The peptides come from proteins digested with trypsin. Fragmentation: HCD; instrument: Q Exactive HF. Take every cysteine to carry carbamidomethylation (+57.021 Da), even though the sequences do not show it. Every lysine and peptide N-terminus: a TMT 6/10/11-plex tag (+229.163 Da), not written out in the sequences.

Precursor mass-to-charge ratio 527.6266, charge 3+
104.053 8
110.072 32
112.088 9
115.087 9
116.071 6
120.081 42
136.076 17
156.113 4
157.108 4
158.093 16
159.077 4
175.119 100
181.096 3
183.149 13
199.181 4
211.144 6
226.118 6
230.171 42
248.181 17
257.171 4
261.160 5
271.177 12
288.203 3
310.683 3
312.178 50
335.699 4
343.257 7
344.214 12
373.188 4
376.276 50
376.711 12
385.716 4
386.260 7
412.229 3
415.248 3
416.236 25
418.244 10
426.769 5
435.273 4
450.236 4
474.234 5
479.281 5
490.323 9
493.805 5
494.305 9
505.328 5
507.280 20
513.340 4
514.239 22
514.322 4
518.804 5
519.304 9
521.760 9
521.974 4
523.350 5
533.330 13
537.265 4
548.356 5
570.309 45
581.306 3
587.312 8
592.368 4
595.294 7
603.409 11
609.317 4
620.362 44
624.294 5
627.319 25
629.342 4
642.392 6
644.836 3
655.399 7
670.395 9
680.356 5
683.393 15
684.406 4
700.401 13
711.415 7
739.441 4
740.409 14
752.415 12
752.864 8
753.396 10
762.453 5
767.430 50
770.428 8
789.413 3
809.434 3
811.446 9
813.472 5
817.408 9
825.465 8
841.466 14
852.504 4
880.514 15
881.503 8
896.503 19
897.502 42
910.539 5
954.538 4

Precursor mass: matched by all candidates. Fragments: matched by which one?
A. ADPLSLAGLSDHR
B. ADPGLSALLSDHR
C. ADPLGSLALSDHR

(B)
How many b and y ions does each candidate match? 6 for A, 12 for B and 9 for C.

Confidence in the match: 99%
Peak identities:
175.119	y1
312.178	y2
570.309	b4
230.171	whole tag
110.072	Imm-H
627.319	y5
416.236	b2
514.239	y4
158.093	y1-NH3
683.393	b5
841.466	b7
740.409	y6
752.415	b6-H2O
112.088	Imm-R-NH3
811.446	y7
770.428	b6
655.399	a5
813.472	a7
157.108	y1-H2O
954.538	b8
609.317	y5-H2O